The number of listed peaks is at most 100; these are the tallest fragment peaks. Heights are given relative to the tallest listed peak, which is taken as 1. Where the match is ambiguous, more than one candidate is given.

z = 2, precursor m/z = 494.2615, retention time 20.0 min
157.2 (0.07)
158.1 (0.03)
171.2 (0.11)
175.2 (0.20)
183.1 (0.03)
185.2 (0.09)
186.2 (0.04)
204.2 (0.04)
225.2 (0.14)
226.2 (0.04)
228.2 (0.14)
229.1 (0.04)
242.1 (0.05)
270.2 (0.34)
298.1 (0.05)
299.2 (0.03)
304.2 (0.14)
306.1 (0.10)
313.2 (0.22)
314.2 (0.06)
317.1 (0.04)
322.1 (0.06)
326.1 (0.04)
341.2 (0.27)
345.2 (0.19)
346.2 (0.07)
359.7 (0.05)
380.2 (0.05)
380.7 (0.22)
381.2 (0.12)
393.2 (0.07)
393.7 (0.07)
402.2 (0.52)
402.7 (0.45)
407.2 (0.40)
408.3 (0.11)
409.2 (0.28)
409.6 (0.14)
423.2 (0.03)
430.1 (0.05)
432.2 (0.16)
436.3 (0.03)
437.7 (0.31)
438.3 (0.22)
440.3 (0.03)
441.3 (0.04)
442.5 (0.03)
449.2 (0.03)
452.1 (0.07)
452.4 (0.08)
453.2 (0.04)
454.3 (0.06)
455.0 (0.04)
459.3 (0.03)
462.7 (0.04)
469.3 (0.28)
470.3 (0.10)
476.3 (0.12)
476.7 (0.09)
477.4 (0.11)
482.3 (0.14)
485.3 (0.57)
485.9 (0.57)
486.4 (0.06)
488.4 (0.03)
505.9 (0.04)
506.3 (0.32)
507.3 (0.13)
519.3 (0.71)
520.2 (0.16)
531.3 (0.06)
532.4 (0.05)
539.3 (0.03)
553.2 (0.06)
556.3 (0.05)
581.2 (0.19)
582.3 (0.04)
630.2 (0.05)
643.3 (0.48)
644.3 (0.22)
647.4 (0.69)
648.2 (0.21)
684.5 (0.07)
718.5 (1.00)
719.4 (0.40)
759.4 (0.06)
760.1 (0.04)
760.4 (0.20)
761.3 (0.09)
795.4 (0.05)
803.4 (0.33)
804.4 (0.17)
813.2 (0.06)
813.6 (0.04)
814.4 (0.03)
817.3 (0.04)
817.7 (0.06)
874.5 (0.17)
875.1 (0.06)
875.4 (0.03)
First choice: LGVAQSQER
ID confidence: 99%
Other possibilities: none
PTMs: none
Matched intensity: 45%
Bonds covered: 8 of 8
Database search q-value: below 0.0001
Species: Prymnesium parvum
Residues whose order the peaks leave open: none
Fragment matches: 157.2: y1-H2O, 171.2: b2, 175.2: y1, 270.2: b3, 304.2: y2, 313.2: a4, 341.2: b4, 409.2: y7^2, 432.2: y3, 437.7: y8^2, 441.3: a5, 469.3: b5, 470.3: b5 13C, 485.3: parent-H2O^2, 519.3: y4, 520.2: y4 13C, 539.3: b6-NH3, 556.3: b6, 647.4: y5, 648.2: y5 13C, 684.5: b7, 718.5: y6, 719.4: y6 13C, 795.4: b8-H2O, 813.6: b8, 874.5: y8

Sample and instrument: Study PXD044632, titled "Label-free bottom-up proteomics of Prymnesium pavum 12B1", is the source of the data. Organism of origin: Prymnesium parvum. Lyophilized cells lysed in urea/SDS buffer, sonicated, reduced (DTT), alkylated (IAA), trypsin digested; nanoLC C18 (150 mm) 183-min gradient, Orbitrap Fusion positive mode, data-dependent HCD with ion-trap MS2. Sample details: strain: 12B1; material: lyophilized cell pellet; extract: tryptic peptides (urea/SDS lysate). Proteolytic enzyme: trypsin. Instrument: Orbitrap Fusion, CID. Expect fragment mass errors of up to 0.5 m/z.